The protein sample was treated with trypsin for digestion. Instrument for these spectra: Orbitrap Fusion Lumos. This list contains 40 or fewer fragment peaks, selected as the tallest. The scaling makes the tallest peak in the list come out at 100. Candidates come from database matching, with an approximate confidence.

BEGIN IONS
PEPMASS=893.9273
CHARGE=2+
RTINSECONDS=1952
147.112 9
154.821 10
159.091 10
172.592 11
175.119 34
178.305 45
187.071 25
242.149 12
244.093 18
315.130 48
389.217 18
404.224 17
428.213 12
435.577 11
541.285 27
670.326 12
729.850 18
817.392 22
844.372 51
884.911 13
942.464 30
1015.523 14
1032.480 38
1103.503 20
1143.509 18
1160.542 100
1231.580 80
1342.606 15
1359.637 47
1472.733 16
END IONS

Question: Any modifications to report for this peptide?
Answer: Nope.

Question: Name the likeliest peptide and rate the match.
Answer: ADQLQAGASQFEHSAAR (99%)

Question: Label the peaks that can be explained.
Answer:
- y1, 175.119
- b2, 187.071
- int QL, 242.149
- int DQ, 244.093
- b3, 315.130
- y4, 404.224
- b4, 428.213
- y5, 541.285
- y6, 670.326
- y7, 817.392
- parent-H2O(2+), 884.911
- y9, 1032.480
- y11-NH3, 1143.509
- y11, 1160.542
- y12, 1231.580
- y13-NH3, 1342.606
- y13, 1359.637
- y14, 1472.733

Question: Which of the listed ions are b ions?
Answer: b2, b3 and b4.

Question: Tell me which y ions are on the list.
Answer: y1, y4, y5, y6, y7, y9, y11, y12, y13 and y14.

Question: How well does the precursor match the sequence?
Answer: The m/z calculates to 893.9270, so the error is +0.3 ppm.

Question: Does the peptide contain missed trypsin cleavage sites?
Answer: Zero missed sites.